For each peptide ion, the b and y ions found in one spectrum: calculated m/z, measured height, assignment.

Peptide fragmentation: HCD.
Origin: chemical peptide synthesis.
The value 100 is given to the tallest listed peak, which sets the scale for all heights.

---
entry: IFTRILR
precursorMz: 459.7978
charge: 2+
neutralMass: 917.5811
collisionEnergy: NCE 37
peaks:
  175.1190: 100  # y1
  259.6579: 2  # b4++
  261.1598: 17  # b2
  279.1977: 3  # y4++
  288.2030: 13  # y2
  329.7216: 14  # y5++
  362.2074: 2  # b3
  401.2871: 22  # y3
  403.2558: 26  # y6++
  518.3085: 35  # b4
  631.3926: 19  # b5
  658.4359: 7  # y5
  744.4767: 19  # b6
  805.5043: 6  # y6

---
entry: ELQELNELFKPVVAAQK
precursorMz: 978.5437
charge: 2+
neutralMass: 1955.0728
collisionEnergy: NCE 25
peaks:
  147.1128: 13  # y1
  243.1339: 6  # b2
  275.1714: 30  # y2
  346.2085: 38  # y3
  371.1925: 28  # b3
  417.2456: 54  # y4
  500.2351: 37  # b4
  516.3140: 21  # y5
  613.3192: 26  # b5
  615.3824: 4  # y6
  672.3877: 11  # y12++
  712.4352: 100  # y7
  727.3621: 12  # b6
  728.9297: 21  # y13++
  770.4245: 2  # b13++
  793.4510: 23  # y14++
  805.9431: 2  # b14++
  840.5302: 49  # y8
  856.4047: 32  # b7
  857.4803: 33  # y15++
  905.4909: 4  # b16++
  914.0223: 10  # y16++
  987.5986: 62  # y9
  1100.6826: 34  # y10
  1116.5571: 21  # b9
  1229.7252: 22  # y11
  1244.6521: 6  # b10
  1343.7682: 46  # y12
  1440.7733: 7  # b12
  1456.8522: 16  # y13
  1539.8417: 11  # b13
  1585.8948: 9  # y14
  1610.8788: 9  # b14
  1681.9159: 11  # b15
  1713.9534: 2  # y15
  1809.9745: 4  # b16

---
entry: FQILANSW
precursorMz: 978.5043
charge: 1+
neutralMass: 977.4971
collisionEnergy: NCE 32
peaks:
  205.0972: 5  # y1
  276.1343: 100  # b2
  292.1292: 7  # y2
  389.2183: 55  # b3
  406.1721: 2  # y3
  477.2092: 3  # y4
  502.3024: 10  # b4
  573.3395: 5  # b5
  590.2933: 3  # y5
  774.4145: 2  # b7

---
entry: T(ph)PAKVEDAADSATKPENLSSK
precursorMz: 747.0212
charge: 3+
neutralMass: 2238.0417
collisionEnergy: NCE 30
peaks:
  147.1128: 11  # y1
  234.1448: 15  # y2
  321.1768: 12  # y3
  350.1112: 2  # b3
  387.7032: 4  # y7++
  434.2609: 3  # y4
  451.7507: 9  # y8++
  502.2746: 7  # y9++
  537.7931: 6  # y10++
  548.3038: 6  # y5
  581.3091: 36  # y11++
  638.8226: 14  # y12++
  674.3412: 5  # y13++
  677.3464: 3  # y6
  709.8597: 17  # y14++
  767.3732: 10  # y15++
  774.3992: 89  # y7
  831.8945: 23  # y16++
  881.4287: 46  # y17++
  902.4942: 13  # y8
  945.4762: 100  # y18++
  980.9948: 13  # y19++
  1003.5419: 16  # y9
  1029.5211: 12  # y20++
  1074.5790: 5  # y10
  1161.6110: 7  # y11
  1276.6379: 6  # y12
  1418.7122: 2  # y14

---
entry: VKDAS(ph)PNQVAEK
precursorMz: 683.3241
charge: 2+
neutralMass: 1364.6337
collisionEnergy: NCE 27
peaks:
  147.1128: 21  # y1
  228.1707: 43  # b2
  276.1554: 20  # y2
  343.1976: 23  # b3
  347.1925: 38  # y3
  414.2347: 9  # b4
  446.2609: 15  # y4
  545.7501: 2  # b10++
  574.3195: 6  # y5
  581.2331: 6  # b5
  610.2714: 2  # b11++
  633.7899: 53  # y11++
  688.3624: 4  # y6
  785.4152: 100  # y7
  792.3287: 3  # b7
  920.3873: 9  # b8
  952.4136: 16  # y8
  1019.4557: 18  # b9
  1023.4507: 20  # y9
  1090.4929: 17  # b10
  1138.4777: 72  # y10
  1219.5354: 18  # b11

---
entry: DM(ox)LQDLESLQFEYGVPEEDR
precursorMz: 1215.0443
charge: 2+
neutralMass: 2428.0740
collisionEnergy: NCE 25
peaks:
  175.1190: 3  # y1
  263.0696: 6  # b2
  290.1459: 3  # y2
  376.1537: 4  # b3
  419.1885: 3  # y3
  504.2122: 5  # b4
  548.2311: 1  # y4
  619.2392: 5  # b5
  645.2839: 100  # y5
  732.3232: 5  # b6
  744.3522: 3  # y6
  801.3737: 16  # y7
  861.3658: 7  # b7
  948.3979: 3  # b8
  964.4371: 12  # y8
  1061.4819: 5  # b9
  1093.4796: 9  # y9
  1189.5405: 4  # b10
  1240.5481: 10  # y10
  1336.6089: 3  # b11
  1368.6067: 7  # y11
  1465.6515: 2  # b12
  1481.6907: 2  # y12
  1568.7228: 5  # y13
  1697.7654: 3  # y14
  1784.8047: 2  # b15

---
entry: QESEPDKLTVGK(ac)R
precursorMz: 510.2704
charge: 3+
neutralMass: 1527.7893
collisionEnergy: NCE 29
peaks:
  175.1190: 6  # y1
  251.1608: 2  # y4++
  258.1085: 6  # b2
  345.2245: 2  # y2
  358.2267: 1  # y6++
  402.2459: 53  # y3
  422.2742: 11  # y7++
  474.1831: 1  # b4
  479.7876: 4  # y8++
  501.3144: 50  # y4
  528.3140: 100  # y9++
  592.8353: 4  # y10++
  602.3621: 81  # y5
  636.3513: 40  # y11++
  686.2628: 1  # b6
  700.8726: 9  # y12++
  715.4461: 33  # y6
  843.5411: 4  # y7
  958.5680: 1  # y8
  1055.6207: 4  # y9

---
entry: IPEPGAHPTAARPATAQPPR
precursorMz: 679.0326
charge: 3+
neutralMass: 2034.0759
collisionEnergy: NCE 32
peaks:
  175.1190: 2  # y1
  211.1441: 7  # b2
  335.1876: 4  # y6++
  340.1867: 8  # b3
  369.2245: 1  # y3
  419.2325: 1  # y8++
  497.2831: 1  # y4
  568.3202: 2  # y5
  599.8200: 1  # b12++
  618.8440: 2  # y12++
  667.3704: 53  # y13++
  702.3569: 2  # b7
  735.8998: 13  # y14++
  771.4184: 3  # y15++
  799.9291: 10  # y16++
  837.4577: 6  # y8
  848.4555: 100  # y17++
  912.9768: 26  # y18++
  961.5032: 11  # y19++

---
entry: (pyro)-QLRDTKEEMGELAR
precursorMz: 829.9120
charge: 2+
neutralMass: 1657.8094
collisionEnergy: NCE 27
peaks:
  175.1190: 100  # y1
  246.1561: 10  # y2
  359.2401: 57  # y3
  381.2245: 33  # b3
  496.2514: 74  # b4
  545.3042: 15  # y5
  582.2899: 11  # y10++
  650.7955: 13  # b11++
  676.3447: 70  # y6
  707.3376: 16  # b12++
  717.8539: 11  # y12++
  725.3940: 23  # b6
  742.8561: 13  # b13++
  805.3873: 58  # y7
  854.4366: 46  # b7
  934.4299: 25  # y8
  983.4792: 41  # b8
  1062.5248: 21  # y9
  1163.5725: 54  # y10
  1278.5995: 22  # y11
  1484.7050: 37  # b13

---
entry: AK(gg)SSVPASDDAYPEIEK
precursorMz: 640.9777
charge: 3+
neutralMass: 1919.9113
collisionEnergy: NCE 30
peaks:
  147.1128: 7  # y1
  276.1554: 8  # y2
  308.1711: 7  # y5++
  314.1823: 6  # b2
  342.6874: 8  # b6++
  378.2060: 2  # b7++
  389.2395: 10  # y3
  389.7027: 3  # y6++
  401.2143: 4  # b3
  421.7220: 3  # b8++
  488.2463: 4  # b4
  518.2820: 5  # y4
  536.7489: 3  # b10++
  572.2675: 2  # b11++
  587.3148: 80  # b5
  615.3348: 100  # y5
  667.8091: 22  # y12++
  684.3675: 2  # b6
  755.4046: 17  # b7
  778.3981: 43  # y6
  842.4366: 4  # b8
  849.4352: 21  # y7
  964.4622: 19  # y8
  1072.4906: 3  # b10
  1079.4891: 14  # y9
  1143.5277: 8  # b11
  1166.5211: 15  # y10
  1237.5583: 5  # y11
  1334.6111: 2  # y12

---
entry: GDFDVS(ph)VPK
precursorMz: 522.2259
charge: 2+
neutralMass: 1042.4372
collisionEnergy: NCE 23
peaks:
  147.1128: 7  # y1
  173.0557: 26  # b2
  244.1656: 57  # y2
  320.1241: 15  # b3
  343.2340: 6  # y3
  435.1510: 16  # b4
  436.2017: 100  # y7++
  493.7152: 5  # y8++
  510.2323: 31  # y4
  534.2195: 12  # b5
  609.3008: 21  # y5
  724.3277: 67  # y6
  871.3961: 38  # y7

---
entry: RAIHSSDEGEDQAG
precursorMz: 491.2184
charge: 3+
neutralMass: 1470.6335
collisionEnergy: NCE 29
peaks:
  147.0764: 18  # y2
  283.1639: 2  # b5++
  326.6799: 1  # b6++
  384.1934: 10  # b7++
  448.7147: 15  # b8++
  477.2254: 21  # b9++
  541.7467: 52  # b10++
  565.3205: 16  # b5
  599.2602: 100  # b11++
  652.3525: 4  # b6
  663.2895: 46  # b12++
  767.3795: 6  # b7
  896.4221: 3  # b8
  953.4435: 2  # b9
  1082.4861: 2  # b10
  1197.5131: 7  # b11

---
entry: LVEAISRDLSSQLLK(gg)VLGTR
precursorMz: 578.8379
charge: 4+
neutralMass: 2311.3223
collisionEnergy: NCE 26
peaks:
  175.1190: 1  # y1
  213.1598: 27  # b2
  276.1666: 2  # y2
  333.1881: 18  # y3
  342.2024: 5  # b3
  394.2429: 6  # y6++
  413.2395: 2  # b4
  442.7455: 1  # b8++
  446.2722: 15  # y4
  450.7849: 8  # y7++
  507.3269: 3  # y8++
  526.3235: 1  # b5
  542.8035: 1  # b10++
  545.3406: 18  # y5
  567.3320: 1  # y14+++
  596.3427: 3  # y15+++
  614.8723: 1  # y10++
  634.0374: 5  # y16+++
  650.3488: 3  # b12++
  657.7164: 16  # y17+++
  658.3882: 8  # y11++
  700.7306: 100  # y18+++
  706.8908: 3  # b13++
  733.7534: 22  # y19+++
  772.4437: 1  # y13++
  787.4785: 20  # y6
  884.4836: 5  # b8
  894.0103: 2  # y15++
  900.5625: 12  # y7
  934.0360: 1  # b16++
  950.5524: 1  # y16++
  986.0709: 1  # y17++
  997.5677: 1  # b9
  1013.6466: 5  # y8
  1084.5997: 1  # b10
  1299.6903: 2  # b12

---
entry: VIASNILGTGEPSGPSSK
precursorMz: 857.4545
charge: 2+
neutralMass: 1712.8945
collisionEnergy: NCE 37
peaks:
  147.1128: 3  # y1
  213.1598: 30  # b2
  234.1448: 5  # y2
  284.1969: 11  # b3
  321.1768: 2  # y3
  371.2289: 2  # b4
  418.2296: 21  # y4
  475.2511: 27  # y5
  485.2718: 9  # b5
  562.2831: 8  # y6
  598.3559: 6  # b6
  659.3359: 100  # y7
  788.3785: 4  # y8
  845.4000: 14  # y9
  946.4476: 9  # y10
  1003.4691: 32  # y11
  1116.5531: 21  # y12
  1229.6372: 3  # y13
  1343.6802: 1  # y14
  1430.7122: 1  # y15
  1501.7493: 2  # y16